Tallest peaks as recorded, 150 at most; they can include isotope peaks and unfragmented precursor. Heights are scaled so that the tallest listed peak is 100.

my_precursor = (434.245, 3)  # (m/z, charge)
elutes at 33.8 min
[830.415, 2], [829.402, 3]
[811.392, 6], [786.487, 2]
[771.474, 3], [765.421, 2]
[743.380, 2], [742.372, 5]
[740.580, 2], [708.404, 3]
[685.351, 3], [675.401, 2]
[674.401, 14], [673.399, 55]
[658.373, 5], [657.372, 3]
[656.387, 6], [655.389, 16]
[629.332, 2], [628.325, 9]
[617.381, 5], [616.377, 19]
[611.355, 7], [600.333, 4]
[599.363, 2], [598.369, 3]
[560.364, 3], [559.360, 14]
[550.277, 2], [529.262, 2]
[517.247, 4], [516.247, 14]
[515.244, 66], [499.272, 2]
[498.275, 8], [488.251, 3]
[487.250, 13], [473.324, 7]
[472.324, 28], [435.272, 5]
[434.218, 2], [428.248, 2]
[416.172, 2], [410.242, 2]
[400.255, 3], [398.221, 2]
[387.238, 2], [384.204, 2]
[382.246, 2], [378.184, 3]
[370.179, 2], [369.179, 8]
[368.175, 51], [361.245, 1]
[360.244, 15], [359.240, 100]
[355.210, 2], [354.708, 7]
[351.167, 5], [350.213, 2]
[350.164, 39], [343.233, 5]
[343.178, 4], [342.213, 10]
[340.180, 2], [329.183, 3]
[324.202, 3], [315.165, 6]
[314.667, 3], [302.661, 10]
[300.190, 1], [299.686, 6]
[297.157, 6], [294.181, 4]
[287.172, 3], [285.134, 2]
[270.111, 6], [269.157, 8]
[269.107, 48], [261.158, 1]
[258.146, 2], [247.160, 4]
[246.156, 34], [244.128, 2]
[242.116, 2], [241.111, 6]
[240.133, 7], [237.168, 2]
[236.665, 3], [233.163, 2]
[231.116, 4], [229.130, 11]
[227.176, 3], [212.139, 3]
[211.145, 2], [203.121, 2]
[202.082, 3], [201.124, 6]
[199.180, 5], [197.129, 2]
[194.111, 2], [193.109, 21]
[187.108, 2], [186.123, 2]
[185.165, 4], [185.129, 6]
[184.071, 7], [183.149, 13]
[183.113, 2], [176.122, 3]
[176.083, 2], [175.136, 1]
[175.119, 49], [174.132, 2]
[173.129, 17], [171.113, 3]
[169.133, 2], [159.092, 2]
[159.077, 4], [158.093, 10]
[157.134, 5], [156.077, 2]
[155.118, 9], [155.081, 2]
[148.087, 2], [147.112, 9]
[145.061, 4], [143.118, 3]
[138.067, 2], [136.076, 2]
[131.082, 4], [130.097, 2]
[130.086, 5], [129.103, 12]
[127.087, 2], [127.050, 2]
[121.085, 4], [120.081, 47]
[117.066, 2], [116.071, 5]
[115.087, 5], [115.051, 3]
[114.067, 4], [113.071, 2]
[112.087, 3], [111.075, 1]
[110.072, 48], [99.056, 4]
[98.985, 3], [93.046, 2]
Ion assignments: 175.119 (y1 +R), 246.156 (y2 +A), 359.240 (y3 +L), 472.324 (y4 +I), 236.665 (y4²⁺), 559.360 (y5 +S), 616.377 (y6 +G), 673.399 (y7 +G), 786.487 (y8 +L), 269.107 (b2 +HM), 368.175 (b3 +V), 515.244 (b4 +F), 628.325 (b5 +L), 314.667 (b5²⁺), 685.351 (b6 +G), 343.178 (b6²⁺), 742.372 (b7 +G), 829.402 (b8 +S), 158.093 (y1-NH3), 229.130 (y2-NH3), 342.213 (y3-NH3), 598.369 (y6-H2O), 299.686 (y6-H2O²⁺), 655.389 (y7-H2O), 350.164 (b3-H2O), 811.392 (b8-H2O), 241.111 (a2), 340.180 (a3), 487.250 (a4), 600.333 (a5), 115.051 (GG internal), 117.066 (GS-CO internal), 127.050 (GS-H2O internal), 143.118 (LG-CO internal), 145.061 (GS internal), 157.134 (LA-CO internal), 171.113 (LG internal), 173.129 (SI-CO internal), 183.113 (SI-H2O internal), 184.071 (GGS-H2O internal), 185.129 (LA internal), 199.180 (IL-CO internal), 201.124 (SI internal), 202.082 (GGS internal), 203.121 (MV-CO internal), 227.176 (IL internal), 231.116 (MV internal), 233.163 (FL-CO internal), 240.133 (GSI-H2O internal), 258.146 (GSI internal), 261.158 (FL internal), 315.165 (LGGS internal), 378.184 (MVF internal), 110.072 (Imm-H), 112.087 (Imm-R-NH3), 120.081 (Imm-F), 111.075 (Imm-H M+1), 121.085 (Imm-F M+1), 174.132 (SI-CO internal M+1), 176.122 (y1 M+1), 237.168 (y4²⁺ M+1), 242.116 (a2 M+1), 247.160 (y2 M+1), 270.111 (b2 M+1), 300.190 (y6-H2O²⁺ M+1), 351.167 (b3-H2O M+1), 360.244 (y3 M+1), 361.245 (y3 M+2), 369.179 (b3 M+1), 370.179 (b3 M+2), 473.324 (y4 M+1), 488.251 (a4 M+1), 516.247 (b4 M+1), 517.247 (b4 M+2), 560.364 (y5 M+1), 617.381 (y6 M+1), 629.332 (b5 M+1), 656.387 (y7-H2O M+1), 674.401 (y7 M+1), 675.401 (y7 M+2), 743.380 (b7 M+1)
Best match: HMVFLGGSILAR (99%)
Cleavages seen: 10 of 11
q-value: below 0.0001
Protein: Actin protein 2 B (EmuJ_000801400, A0A068YDY9)
Protein positions: 354-365
Taxon: Echinococcus multilocularis
Order taken from the database: H1-M2

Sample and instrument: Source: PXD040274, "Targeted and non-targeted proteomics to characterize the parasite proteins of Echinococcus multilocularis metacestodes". The biological source of the sample is Echinococcus multilocularis. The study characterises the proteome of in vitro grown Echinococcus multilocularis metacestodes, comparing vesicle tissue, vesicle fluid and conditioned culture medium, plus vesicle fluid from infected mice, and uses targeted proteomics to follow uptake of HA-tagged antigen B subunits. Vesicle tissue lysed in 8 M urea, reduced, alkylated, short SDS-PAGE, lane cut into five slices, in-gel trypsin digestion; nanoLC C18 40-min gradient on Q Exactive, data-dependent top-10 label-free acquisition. The sample: material: metacestode vesicle tissue; method: nanoLC C18, Q Exactive, data-dependent label-free. The peptides result from digestion with trypsin. Ions fragmented via HCD.